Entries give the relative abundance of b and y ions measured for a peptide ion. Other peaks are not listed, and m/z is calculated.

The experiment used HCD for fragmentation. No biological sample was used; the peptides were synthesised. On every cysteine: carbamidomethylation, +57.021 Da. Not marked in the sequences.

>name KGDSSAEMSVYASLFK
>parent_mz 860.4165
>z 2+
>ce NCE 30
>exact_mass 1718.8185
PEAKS
147.113 <51> y1
186.124 <7> b2
294.181 <100> y2
301.151 <31> b3
388.183 <6> b4
407.265 <23> y3
475.215 <7> b5
494.297 <45> y4
496.721 <6> b10++
546.252 <19> b6
565.334 <37> y5
578.253 <30> b11++
613.772 <24> b12++
657.288 <16> b13++
675.294 <31> b7
728.398 <44> y6
806.335 <28> b8
827.466 <16> y7
893.367 <17> b9
914.498 <36> y8
992.435 <77> b10
1045.539 <39> y9
1155.499 <31> b11
1174.581 <39> y10
1226.536 <26> b12
1245.618 <28> y11
1313.568 <30> b13
1332.650 <39> y12
1419.682 <18> y13
1426.652 <36> b14
1534.709 <11> y14
1573.720 <20> b15
1591.731 <37> y15

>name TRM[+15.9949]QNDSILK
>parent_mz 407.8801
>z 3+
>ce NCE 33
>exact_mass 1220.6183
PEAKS
147.113 <100> y1
203.099 <4> b3++
258.156 <34> b2
260.197 <84> y2
373.281 <16> y3
381.664 <3> b6++
405.191 <21> b3
460.313 <33> y4
533.250 <23> b4
575.340 <25> y5
647.293 <5> b5
689.383 <7> y6
762.320 <3> b6
849.352 <5> b7

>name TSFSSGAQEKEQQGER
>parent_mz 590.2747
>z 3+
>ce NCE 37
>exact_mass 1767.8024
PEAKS
175.119 <24> y1
189.087 <45> b2
304.162 <5> y2
361.183 <27> y3
437.723 <6> y7++
489.242 <25> y4
566.273 <10> y9++
601.792 <21> y10++
617.300 <43> y5
630.302 <46> y11++
673.818 <71> y12++
717.334 <100> y13++
746.343 <70> y6
790.869 <45> y14++
834.385 <14> y15++
874.438 <66> y7
1003.480 <54> y8
1131.539 <28> y9
1259.597 <10> y11

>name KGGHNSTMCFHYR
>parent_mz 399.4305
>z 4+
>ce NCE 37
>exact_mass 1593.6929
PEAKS
175.119 <100> y1
186.124 <5> b2
190.606 <5> b4++
208.108 <2> y4+++
238.124 <28> y3++
243.145 <3> b3
311.658 <7> y4++
338.182 <92> y2
380.204 <13> b4
391.674 <15> y5++
457.194 <9> y6++
475.241 <85> y3
507.718 <4> y7++
551.234 <4> y8++
622.310 <68> y4
629.266 <3> b11++
682.327 <3> b7
782.340 <76> y5
913.381 <22> y6
1014.428 <6> y7